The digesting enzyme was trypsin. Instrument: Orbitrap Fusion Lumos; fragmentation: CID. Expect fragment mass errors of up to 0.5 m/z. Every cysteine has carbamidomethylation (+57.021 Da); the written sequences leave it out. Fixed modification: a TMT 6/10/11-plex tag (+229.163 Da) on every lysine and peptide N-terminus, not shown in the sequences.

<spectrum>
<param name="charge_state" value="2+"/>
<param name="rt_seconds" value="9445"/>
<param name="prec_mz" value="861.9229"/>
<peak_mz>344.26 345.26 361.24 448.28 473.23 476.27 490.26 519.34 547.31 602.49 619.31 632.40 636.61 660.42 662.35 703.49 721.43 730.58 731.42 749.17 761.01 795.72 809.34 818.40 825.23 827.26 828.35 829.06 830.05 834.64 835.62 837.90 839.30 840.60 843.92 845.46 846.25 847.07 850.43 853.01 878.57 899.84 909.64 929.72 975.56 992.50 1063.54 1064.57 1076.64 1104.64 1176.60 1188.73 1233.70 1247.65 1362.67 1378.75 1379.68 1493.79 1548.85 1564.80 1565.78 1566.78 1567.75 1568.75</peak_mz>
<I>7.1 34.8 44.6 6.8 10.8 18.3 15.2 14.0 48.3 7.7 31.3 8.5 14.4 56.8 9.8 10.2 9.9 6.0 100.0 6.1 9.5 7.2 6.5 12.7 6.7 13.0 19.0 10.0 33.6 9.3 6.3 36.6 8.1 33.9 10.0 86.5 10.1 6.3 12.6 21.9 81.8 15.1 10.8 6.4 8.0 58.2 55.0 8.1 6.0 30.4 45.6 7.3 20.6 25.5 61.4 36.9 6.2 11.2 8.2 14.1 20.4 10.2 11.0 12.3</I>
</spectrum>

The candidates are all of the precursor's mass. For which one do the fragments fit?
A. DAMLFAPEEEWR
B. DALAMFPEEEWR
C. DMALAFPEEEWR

Answer: C

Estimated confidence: 0.99
Peaks accounted for: 344.26: y2-NH3+ | 345.26: b1+ | 361.24: y2+ | 448.28: a2+ | 473.23: y3-NH3+ | 476.27: b2+ | 490.26: y3+ | 519.34: a3+ | 547.31: b3+ | 619.31: y4+ | 632.40: a4+ | 660.42: b4+ | 703.49: a5+ | 731.42: b5+ | 828.35: y6-NH3+ | 845.46: y6+ | 853.01: p-H2O++ | 878.57: b6+ | 975.56: b7+ | 992.50: y7+ | 1063.54: y8+ | 1064.57: y8+ isotope | 1076.64: a8+ | 1104.64: b8+ | 1176.60: y9+ | 1233.70: b9+ | 1247.65: y10+ | 1362.67: b10+ | 1378.75: y11+ | 1379.68: y11+ isotope | 1548.85: b11+